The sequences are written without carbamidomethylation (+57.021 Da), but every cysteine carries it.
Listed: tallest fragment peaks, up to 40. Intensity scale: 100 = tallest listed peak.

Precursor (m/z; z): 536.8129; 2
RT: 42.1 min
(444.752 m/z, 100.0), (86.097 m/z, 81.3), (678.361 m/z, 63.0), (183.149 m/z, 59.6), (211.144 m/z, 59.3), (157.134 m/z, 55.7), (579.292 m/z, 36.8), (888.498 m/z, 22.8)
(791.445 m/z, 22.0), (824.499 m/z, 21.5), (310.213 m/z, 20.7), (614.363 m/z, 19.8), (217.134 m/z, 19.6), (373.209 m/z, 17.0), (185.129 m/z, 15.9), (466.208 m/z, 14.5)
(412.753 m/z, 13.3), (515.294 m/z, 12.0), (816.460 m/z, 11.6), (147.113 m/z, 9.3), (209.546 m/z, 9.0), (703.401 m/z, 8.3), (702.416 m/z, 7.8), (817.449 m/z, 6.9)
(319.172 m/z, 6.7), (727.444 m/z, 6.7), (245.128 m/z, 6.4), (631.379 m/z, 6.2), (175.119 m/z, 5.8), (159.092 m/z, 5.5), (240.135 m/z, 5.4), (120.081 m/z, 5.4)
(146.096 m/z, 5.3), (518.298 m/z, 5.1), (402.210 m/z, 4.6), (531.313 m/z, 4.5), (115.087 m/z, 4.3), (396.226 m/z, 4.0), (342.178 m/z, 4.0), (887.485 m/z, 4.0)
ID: AIPLVLM(ox)SGR
Match probability: 99%
Other possibilities: -
Monoisotopic mass: 1071.6111 Da
Precursor error: +0.2 ppm
Explained intensity: 82%
Bonds covered: 7 of 9
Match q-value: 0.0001
Measured neutral mass: 1071.611 Da
Residues whose order the peaks leave open: A1-I2, S8-G9
Peak assignments: imm(L/I) 86.10 | a2 157.13 | y1 175.12 | int(IP-CO) 183.15 | b2 185.13 | int(IP) 211.14 | int(PLV) 310.21 | y3 319.17 | y7 2+ 396.23 | y4-CH4SO 402.21 | y8-CH4SO 2+ 412.75 | y8 2+ 444.75 | y4 466.21 | y5-CH4SO 515.29 | y5 579.29 | y6-CH4SO 614.36 | y6 678.36 | y7-CH4SO 727.44 | y7 791.45 | y8-CH4SO 824.50 | y8 888.50

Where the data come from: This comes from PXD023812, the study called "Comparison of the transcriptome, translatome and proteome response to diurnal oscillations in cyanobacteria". Organism of origin: Synechocystis sp. PCC 6803 substr. GT-I. Experimental condition: strain: PCC 6803 substrain GT-I; material: cells; medium: BG-11; setting: turbidostat photobioreactor, artificial day-night light regime, 7% CO2. Cleaved with trypsin. Tandem mass spectra were obtained on Q Exactive HF by means of HCD fragmentation.